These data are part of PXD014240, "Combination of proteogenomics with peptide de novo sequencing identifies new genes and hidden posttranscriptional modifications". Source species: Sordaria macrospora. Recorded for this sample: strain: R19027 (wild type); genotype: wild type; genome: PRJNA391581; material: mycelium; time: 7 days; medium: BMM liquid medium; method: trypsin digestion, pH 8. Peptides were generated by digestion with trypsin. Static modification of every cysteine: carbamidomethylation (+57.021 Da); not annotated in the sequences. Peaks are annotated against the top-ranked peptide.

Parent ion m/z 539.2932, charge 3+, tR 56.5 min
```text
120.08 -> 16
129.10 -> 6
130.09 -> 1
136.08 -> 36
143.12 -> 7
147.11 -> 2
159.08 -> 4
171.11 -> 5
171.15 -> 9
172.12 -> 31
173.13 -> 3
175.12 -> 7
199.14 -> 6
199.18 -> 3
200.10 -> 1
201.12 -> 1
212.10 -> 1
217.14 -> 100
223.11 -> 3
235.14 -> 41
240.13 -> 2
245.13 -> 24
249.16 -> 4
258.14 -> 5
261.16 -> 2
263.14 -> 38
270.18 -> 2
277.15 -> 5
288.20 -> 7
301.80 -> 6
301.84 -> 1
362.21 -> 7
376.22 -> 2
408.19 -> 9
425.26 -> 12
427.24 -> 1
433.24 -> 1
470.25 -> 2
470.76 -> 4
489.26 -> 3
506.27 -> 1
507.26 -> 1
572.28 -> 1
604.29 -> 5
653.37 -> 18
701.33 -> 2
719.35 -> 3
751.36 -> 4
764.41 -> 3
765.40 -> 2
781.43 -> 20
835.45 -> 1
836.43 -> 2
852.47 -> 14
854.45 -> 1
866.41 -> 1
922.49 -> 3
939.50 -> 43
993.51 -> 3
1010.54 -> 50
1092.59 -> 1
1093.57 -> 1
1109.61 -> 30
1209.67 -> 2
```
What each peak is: a2 = 217.14, y9 = 1010.54, y8 = 939.50, YV-CO internal = 235.14, YV internal = 263.14, imm(Y) = 136.08, y10 = 1109.61, b2 = 245.13, y6 = 781.43, y5 = 653.37, y7 = 852.47, y3 = 425.26, b3 = 408.19, VV-CO internal = 171.15, VA-CO internal = 143.12, YVV internal = 362.21, y1 = 175.12, y2 = 288.20, VV internal = 199.14, IY internal = 277.15, VA internal = 171.11, VAS internal = 258.14, IY-CO internal = 249.16, AS internal = 159.08, y9-NH3 = 993.51, b7 = 764.41, VVA internal = 270.18, VAS-H2O internal = 240.13, y8++ = 470.25, IYV internal = 376.22, AQ internal = 200.10, YVVA internal = 433.24, b4 = 507.26
Top candidate: MIYVVASAQDLHLR
Reliability: confident, 99%
Modified residues: none
Chemical formula: C72H118N20O20S
Theoretical neutral mass: 1614.8552 Da
Precursor mass error: +1.6 ppm
Explained intensity: 82%
Protein match: arginine--tRNA ligase (SMACR_08028, A0A8S8ZRE2)
Residues: 487-500
Order not shown by the fragments: M1-I2, D10-L11